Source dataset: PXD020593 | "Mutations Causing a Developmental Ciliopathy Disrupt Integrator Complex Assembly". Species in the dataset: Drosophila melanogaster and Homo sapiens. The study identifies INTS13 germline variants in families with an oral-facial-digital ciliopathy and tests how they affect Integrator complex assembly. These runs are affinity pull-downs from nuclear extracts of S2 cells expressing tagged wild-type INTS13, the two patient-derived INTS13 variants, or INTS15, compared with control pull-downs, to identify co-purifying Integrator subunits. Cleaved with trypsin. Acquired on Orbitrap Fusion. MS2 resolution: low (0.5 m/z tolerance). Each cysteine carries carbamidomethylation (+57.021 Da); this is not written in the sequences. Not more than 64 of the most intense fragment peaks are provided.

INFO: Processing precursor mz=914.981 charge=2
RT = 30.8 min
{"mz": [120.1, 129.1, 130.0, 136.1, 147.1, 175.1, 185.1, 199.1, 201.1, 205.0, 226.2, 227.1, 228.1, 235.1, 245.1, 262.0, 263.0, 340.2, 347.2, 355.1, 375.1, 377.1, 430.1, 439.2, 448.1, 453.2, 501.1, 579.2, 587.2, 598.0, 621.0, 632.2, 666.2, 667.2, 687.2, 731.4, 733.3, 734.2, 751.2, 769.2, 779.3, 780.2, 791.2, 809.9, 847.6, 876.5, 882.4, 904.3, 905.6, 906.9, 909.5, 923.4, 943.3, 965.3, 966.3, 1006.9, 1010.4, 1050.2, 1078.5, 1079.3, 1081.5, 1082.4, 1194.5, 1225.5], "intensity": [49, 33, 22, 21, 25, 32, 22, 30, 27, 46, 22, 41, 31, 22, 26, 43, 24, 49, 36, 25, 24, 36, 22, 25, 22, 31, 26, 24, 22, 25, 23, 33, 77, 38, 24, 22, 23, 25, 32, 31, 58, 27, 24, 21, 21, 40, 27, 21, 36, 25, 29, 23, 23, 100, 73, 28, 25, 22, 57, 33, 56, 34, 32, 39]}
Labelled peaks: y1+ 175.1; y5+ 632.2; y6+ 769.2; y7+ 882.4; y8+ 1010.4; y9+ 1081.5; y10+ 1194.5; y10++ 598.0; y13++ 733.3; y4-H2O+ 501.1; b2-H2O+ 245.1; a2+ 235.1; prec-H2O++ 905.6; y9+ M+1 1082.4
Top hit: FDTASLLAQLHLQTDR
Reliability: 99%
Molecular formula: C80H129N23O26; Monoisotopic mass: 1827.9479 Da; Bonds covered: 8 of 15; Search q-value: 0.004; Observed mass: 1827.947 Da; Order not fixed by the main ion series: F1-T3, A4-L6, L12-D15